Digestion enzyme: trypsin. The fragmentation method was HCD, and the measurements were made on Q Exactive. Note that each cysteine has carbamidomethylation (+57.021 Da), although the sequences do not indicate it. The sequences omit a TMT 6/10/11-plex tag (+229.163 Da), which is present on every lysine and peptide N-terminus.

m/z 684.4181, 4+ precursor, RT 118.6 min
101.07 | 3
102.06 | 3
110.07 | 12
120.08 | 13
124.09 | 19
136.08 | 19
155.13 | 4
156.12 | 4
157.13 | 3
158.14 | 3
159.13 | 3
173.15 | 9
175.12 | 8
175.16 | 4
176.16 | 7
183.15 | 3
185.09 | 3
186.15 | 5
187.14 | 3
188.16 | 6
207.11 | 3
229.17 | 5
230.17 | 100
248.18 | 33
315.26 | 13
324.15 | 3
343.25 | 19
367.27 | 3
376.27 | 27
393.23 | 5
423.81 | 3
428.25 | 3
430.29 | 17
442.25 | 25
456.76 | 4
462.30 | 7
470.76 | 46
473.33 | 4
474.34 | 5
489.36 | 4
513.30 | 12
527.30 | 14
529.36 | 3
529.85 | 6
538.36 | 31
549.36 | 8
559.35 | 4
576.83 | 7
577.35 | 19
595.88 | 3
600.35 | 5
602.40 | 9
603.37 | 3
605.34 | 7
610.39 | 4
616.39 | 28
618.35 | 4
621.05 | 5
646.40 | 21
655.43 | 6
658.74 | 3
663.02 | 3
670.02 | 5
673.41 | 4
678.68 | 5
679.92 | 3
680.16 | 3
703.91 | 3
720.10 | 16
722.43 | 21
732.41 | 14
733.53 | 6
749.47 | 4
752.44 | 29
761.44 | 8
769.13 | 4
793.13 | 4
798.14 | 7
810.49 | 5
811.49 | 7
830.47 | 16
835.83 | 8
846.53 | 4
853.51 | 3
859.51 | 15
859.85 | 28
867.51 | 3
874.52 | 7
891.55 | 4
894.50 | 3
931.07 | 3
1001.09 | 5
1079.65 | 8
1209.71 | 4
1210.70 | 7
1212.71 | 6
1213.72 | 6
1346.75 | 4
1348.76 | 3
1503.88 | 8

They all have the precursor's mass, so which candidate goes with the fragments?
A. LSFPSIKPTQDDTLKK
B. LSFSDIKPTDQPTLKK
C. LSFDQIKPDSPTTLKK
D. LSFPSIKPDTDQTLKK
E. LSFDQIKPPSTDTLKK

D

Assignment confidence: 99%
Explained peaks: [(101.07, "immonium Q"), (120.08, "immonium F"), (230.17, "whole tag"), (315.26, "a1"), (343.25, "b1"), (367.27, "y2^2"), (376.27, "y1"), (423.81, "y3^2"), (430.29, "b2"), (474.34, "y4^2"), (529.36, "y5-18^2"), (529.85, "y5-17^2"), (538.36, "y5^2"), (549.36, "a3"), (559.35, "b3-18"), (577.35, "b3"), (595.88, "y6^2"), (616.39, "b7^2"), (621.05, "y10^3"), (646.40, "y7^2"), (655.43, "int(PSIK)"), (658.74, "y11^3"), (679.92, "precursor-18^4"), (680.16, "precursor-17^4"), (703.91, "y8^2"), (720.10, "y13^3"), (722.43, "b9^2"), (733.53, "y2"), (752.44, "y9^2"), (761.44, "b5"), (769.13, "y14^3"), (798.14, "y15^3"), (830.47, "b11^2"), (846.53, "a6"), (867.51, "int(PSIKPD)"), (874.52, "b6"), (894.50, "b12^2"), (931.07, "y10^2"), (1079.65, "y13^2"), (1503.88, "y9")]